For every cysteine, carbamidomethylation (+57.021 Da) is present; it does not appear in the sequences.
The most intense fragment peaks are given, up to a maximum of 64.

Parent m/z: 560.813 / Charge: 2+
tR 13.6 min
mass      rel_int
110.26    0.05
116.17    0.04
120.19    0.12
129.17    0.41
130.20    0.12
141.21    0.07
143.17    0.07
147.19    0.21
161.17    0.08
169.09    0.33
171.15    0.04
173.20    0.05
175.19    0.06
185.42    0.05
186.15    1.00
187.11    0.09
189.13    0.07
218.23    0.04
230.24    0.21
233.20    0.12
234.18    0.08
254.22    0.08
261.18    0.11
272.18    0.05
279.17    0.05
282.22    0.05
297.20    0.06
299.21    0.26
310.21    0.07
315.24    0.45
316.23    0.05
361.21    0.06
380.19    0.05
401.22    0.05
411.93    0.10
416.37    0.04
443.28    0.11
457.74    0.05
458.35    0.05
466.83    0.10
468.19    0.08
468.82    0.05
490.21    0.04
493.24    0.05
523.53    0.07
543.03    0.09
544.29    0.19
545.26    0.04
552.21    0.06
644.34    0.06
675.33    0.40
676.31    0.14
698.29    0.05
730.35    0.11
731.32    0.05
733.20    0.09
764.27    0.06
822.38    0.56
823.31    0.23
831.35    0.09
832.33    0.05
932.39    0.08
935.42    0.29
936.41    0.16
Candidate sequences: {"GQLFMTKPAK": "high"}
Chemical formula: C51H85N13O13S | Calculated monoisotopic mass: 1119.6111 Da | Explained intensity: 62% | Taxon: Drosophila melanogaster | Observed mass: 1119.611 Da
Peak annotations: Imm-F = 120.19; y1-H2O = 129.17; y1 = 147.19; b2-NH3 = 169.09; b2 = 186.15; y2 = 218.23; b3-NH3 = 282.22; y3-H2O = 297.20; b3 = 299.21; y3 = 315.24; y7++ = 411.93; y4 = 443.28; y5 = 544.29; y5 isotope = 545.26; y6 = 675.33; y6 isotope = 676.31; y7 = 822.38; y7 isotope = 823.31; y8 = 935.42; y8 isotope = 936.41

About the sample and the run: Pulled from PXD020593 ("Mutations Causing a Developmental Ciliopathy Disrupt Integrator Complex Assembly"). The study's record names Drosophila melanogaster and Homo sapiens. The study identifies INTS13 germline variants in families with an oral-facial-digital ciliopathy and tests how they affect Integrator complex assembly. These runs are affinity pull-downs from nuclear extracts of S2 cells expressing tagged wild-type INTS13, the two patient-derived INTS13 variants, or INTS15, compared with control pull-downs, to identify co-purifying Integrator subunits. Nuclear extracts, anti-FLAG agarose immunoprecipitation, S-Trap digestion with trypsin; nanoLC-MS/MS on C18 PepMap column, Orbitrap Fusion, positive mode top-speed DDA with ion-trap CID MS/MS, label free. Experimental condition: strain: S2. Proteolysis was carried out with trypsin. The instrument used was Orbitrap Fusion. Fragment tolerance: 0.5 m/z.